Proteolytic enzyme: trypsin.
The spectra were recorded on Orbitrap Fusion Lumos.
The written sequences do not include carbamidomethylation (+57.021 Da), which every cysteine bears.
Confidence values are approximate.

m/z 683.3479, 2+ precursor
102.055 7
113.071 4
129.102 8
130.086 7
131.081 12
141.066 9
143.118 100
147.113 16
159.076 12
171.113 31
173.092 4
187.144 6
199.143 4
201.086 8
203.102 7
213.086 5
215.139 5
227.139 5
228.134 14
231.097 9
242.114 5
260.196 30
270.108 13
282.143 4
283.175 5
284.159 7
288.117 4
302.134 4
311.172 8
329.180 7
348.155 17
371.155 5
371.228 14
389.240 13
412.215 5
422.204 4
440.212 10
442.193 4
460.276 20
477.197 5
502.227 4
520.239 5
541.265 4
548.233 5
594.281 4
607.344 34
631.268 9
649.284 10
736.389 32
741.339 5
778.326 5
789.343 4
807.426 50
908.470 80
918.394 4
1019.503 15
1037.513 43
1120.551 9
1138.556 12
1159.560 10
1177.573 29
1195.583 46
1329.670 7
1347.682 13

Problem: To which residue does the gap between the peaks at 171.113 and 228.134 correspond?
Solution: The residue mass of glycine (G) is 57.021, which matches the gap of 57.021.

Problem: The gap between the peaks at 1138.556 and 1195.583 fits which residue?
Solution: Here the gap is 57.027, a match for glycine (G) with its residue mass of 57.021.

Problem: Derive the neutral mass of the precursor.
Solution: The value is 1364.681 Da, the product of (m/z − 1.00728) and 2.

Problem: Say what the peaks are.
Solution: 102.055 is imm(E); 129.102 is y1-H2O; 130.086 is y1-NH3; 131.081 is int GT-CO; 141.066 is int GT-H2O; 143.118 is a2; 147.113 is y1; 159.076 is int GT; 171.113 is b2; 173.092 is int TA; 201.086 is int AE; 203.102 is int TE-CO; 213.086 is int TE-H2O; 228.134 is b3; 231.097 is int TE; 260.196 is y2; 270.108 is int GTE-H2O; 288.117 is int GTE; 302.134 is int ETA; 311.172 is b4-H2O; 329.180 is b4; 348.155 is int AEF; 371.228 is y3-H2O; 389.240 is y3; 440.212 is b5-H2O; 460.276 is y4; 477.197 is int EFAE; 541.265 is b6-H2O; 607.344 is y5; 736.389 is y6; 741.339 is b8-H2O; 807.426 is y7; 908.470 is y8; 1019.503 is y9-H2O; 1037.513 is y9; 1120.551 is y10-H2O; 1138.556 is y10; 1177.573 is y11-H2O; 1195.583 is y11

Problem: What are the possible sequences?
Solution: GLGTETAEFAELK [0.99]

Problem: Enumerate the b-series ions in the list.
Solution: b2, b3 and b4.

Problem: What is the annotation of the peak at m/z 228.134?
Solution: The ion b3 gives the peak at m/z 228.134; it corresponds to the first 3 residues (GLG), charge 1+.

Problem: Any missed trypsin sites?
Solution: There are none.

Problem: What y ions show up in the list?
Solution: y1, y2, y3, y4, y5, y6, y7, y8, y9, y10 and y11.